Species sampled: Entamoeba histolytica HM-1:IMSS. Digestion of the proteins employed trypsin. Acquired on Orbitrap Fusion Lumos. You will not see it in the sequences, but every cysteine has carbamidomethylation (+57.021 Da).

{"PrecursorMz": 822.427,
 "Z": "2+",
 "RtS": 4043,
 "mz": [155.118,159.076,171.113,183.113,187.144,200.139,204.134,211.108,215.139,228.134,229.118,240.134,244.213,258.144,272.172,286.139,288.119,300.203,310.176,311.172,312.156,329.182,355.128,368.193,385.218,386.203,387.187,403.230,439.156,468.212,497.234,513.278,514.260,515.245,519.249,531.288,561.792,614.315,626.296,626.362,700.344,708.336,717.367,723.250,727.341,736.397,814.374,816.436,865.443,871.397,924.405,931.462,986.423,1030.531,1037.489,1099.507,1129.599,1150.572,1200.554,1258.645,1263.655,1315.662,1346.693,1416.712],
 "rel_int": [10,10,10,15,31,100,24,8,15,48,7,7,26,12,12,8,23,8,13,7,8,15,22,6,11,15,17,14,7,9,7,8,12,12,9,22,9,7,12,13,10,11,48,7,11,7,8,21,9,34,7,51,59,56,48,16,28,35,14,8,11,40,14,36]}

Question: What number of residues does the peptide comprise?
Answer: Residues: 14.

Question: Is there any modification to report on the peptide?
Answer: No, none to report.

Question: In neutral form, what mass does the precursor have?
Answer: 1642.839 Da, obtained as 2 × (m/z − 1.00728).

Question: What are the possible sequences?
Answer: NLTGEVVDVWQQQK
Conf.: high

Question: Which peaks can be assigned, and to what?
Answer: 403.230 is y3; 531.288 is y4; 717.367 is y5; 816.436 is y6; 931.462 is y7; 1030.531 is y8; 1129.599 is y9; 1258.645 is y10; 1315.662 is y11; 1416.712 is y12; 228.134 is b2; 329.182 is b3; 386.203 is b4; 515.245 is b5; 614.315 is b6; 258.144 is y2-NH3; 385.218 is y3-H2O; 513.278 is y4-H2O; 514.260 is y4-NH3; 700.344 is y5-NH3; 211.108 is b2-NH3; 311.172 is b3-H2O; 312.156 is b3-NH3; 368.193 is b4-H2O; 497.234 is b5-H2O; 200.139 is a2; 159.076 is int(TG); 187.144 is int(LT-CO); 215.139 is int(LT); 229.118 is int(EV); 286.139 is int(GEV); 288.119 is int(TGE); 387.187 is int(TGEV)
Likely interfering peptide: IGSLEVHEGDILTIDGSTGCVYK/3 at m/z 821.74, with 171.113 is b2; 310.176 is y2; 626.296 is y5; 727.341 is y6; 736.397 is b7; 814.374 is y7; 865.443 is b8; 871.397 is y8; 986.423 is y9; 1037.489 is b10; 1099.507 is y10; 1150.572 is b11; 1200.554 is y11; 1263.655 is b12